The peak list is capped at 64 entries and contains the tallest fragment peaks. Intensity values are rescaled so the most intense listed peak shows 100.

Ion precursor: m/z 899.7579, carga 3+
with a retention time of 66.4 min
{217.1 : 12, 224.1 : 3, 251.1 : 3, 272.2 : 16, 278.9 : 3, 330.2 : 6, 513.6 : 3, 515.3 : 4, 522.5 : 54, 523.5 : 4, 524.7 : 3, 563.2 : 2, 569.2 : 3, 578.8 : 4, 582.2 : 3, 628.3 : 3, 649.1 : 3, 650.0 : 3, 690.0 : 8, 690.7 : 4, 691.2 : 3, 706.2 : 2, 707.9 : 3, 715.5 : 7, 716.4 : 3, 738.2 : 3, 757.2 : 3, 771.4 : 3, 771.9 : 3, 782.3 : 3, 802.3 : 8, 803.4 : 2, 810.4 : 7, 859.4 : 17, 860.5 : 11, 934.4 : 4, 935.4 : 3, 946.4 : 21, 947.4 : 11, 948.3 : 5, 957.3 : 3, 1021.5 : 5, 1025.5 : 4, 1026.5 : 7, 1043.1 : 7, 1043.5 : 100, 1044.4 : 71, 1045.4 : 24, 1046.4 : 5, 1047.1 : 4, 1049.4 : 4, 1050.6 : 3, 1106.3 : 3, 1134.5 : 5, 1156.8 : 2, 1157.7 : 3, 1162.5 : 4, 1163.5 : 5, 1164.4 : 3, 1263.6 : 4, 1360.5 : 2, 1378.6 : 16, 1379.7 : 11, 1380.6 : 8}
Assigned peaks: 272.2 y(2), 515.3 y(4), 628.3 y(5), 802.3 y(7), 859.4 y(8), 946.4 y(9), 1043.5 y(10), 522.5 y(10)++, 578.8 y(11)++, 217.1 b(2), 330.2 b(3), 810.4 b(7), 1021.5 b(9), 1134.5 b(10), 1263.6 b(11), 1378.6 b(12), 690.0 b(12)++, 771.4 b(13)++, 1025.5 y(10)-H2O, 803.4 y(7) isotope, 860.5 y(8) isotope, 947.4 y(9) isotope, 1044.4 y(10) isotope, 1379.7 b(12) isotope
Interpretation: SELDLDHPNIEDYLPSGSSINEPR [99%]
Molecular formula: C115H177N31O44
Precursor error: -1.7 ppm
Explained intensity: 71%
Cleavages seen: 15 of 23
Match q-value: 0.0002

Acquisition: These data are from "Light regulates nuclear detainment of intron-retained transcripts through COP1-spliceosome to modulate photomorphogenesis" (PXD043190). Sample: Arabidopsis thaliana. Experimental condition: genotype: DCS6 overexpression (YFP tag); treatment: immunoprecipitation bait DCS6 (YFP tag). The proteins had been digested by trypsin. How were the spectra acquired? On Orbitrap Fusion, using HCD. MS2 resolution: low (0.5 m/z tolerance).